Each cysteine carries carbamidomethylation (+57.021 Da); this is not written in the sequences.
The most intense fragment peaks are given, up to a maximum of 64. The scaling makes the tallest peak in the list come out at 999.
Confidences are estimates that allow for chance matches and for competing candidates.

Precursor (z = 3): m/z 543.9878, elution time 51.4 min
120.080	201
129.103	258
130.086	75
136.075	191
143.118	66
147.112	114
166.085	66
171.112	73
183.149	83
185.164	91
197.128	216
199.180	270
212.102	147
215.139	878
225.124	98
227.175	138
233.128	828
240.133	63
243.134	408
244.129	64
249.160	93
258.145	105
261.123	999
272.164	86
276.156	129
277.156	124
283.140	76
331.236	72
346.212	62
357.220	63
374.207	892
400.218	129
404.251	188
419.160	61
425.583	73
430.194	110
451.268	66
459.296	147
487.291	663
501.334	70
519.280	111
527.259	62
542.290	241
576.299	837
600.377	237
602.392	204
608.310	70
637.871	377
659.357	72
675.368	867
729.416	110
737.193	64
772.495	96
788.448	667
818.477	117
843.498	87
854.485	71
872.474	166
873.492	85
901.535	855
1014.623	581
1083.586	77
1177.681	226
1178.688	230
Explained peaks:
  147.112 y1
  276.156 y2
  404.251 y3
  519.280 y4
  576.299 y5
  675.368 y6
  788.448 y7
  901.535 y8
  451.268 y8^2
  1014.623 y9
  1177.681 y10
  637.871 y11^2
  425.583 y11^3
  243.134 b2
  729.416 b6
  129.103 y1-H2O
  130.086 y1-NH3
  258.145 y2-H2O
  225.124 b2-H2O
  215.139 a2
  199.180 internal LL-CO
  227.175 internal LL
  233.128 internal PY-CO
  244.129 internal DK
  249.160 internal YI-CO
  261.123 internal PY
  277.156 internal YI
  374.207 internal LPY
  400.218 internal VGDK
  430.194 internal GDKE
  487.291 internal LLPY
  600.377 internal PYILI
  136.075 imm(Y)
  1178.688 y10 iso1
Peptide candidates: {"ELLPYILIVGDKEK": 0.99}
Mods: none
Elemental formula: C77H128N16O22
Theoretical neutral mass: 1628.9389 Da
Precursor error: +1.6 ppm
Backbone bonds with an ion: 12 of 13
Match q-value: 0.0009
Source protein: Threonine--tRNA ligase (thrS, E6MF03)
Species: Pseudoramibacter alactolyticus
Neutral mass: 1628.942 Da
Residues whose order the peaks leave open: E1-L2

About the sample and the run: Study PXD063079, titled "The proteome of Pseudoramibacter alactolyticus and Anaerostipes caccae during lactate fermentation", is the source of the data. Species in the dataset: Anaerostipes caccae and Pseudoramibacter alactolyticus. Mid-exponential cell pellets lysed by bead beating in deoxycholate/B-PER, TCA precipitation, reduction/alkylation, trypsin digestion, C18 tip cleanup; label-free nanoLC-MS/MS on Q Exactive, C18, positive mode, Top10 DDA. Recorded for this sample: material: cells; time: mid-exponential phase. Peptides were produced with trypsin as the protease. The instrument was Q Exactive, and the fragmentation method was HCD.